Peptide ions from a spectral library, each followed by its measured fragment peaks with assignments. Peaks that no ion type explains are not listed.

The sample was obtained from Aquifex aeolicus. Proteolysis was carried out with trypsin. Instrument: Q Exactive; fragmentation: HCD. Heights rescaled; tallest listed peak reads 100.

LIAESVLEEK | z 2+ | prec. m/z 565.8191
157.134 2 int(IA-CO)
173.092 2 int(AE-CO)
185.129 2 int(IA)
187.108 1 int(SV)
199.180 80 a2
201.087 4 int(AE)
227.175 24 b2
243.134 2 int(LE)
258.145 4 y2-H2O
270.108 2 int(AES-H2O)
276.155 6 y2
288.118 2 int(AES)
298.212 4 b3
314.170 2 int(IAE)
372.175 2 int(LEE)
387.186 9 y3-H2O
405.198 6 y3
429.235 2 int(ESVL)
500.273 3 y4-H2O
518.282 12 y4
617.351 4 y5
704.382 17 y6
815.418 2 y7-H2O
833.425 16 y7
886.446 3 y8-H2O
904.461 100 y8
1017.544 9 y9
ID confidence: 99%

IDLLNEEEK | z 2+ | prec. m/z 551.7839
199.181 14 int(LL-CO)
201.123 42 a2
227.175 6 int(LL)
228.133 6 int(LN)
229.118 65 b2
244.092 9 int(NE)
258.145 9 y2-H2O
276.156 13 y2
342.202 24 b3
373.135 8 int(NEE)
387.189 10 y3-H2O
405.197 12 y3
470.262 21 int(LLNE)
534.239 14 y4
543.267 9 prec-NH3++
543.769 9 prec-NH3++ isotope
631.258 9 y5-NH3
648.283 77 y5
744.341 5 y6-NH3
761.367 67 y6
874.450 81 y7
972.460 10 y8-NH3
989.478 100 y8
ID confidence: 99%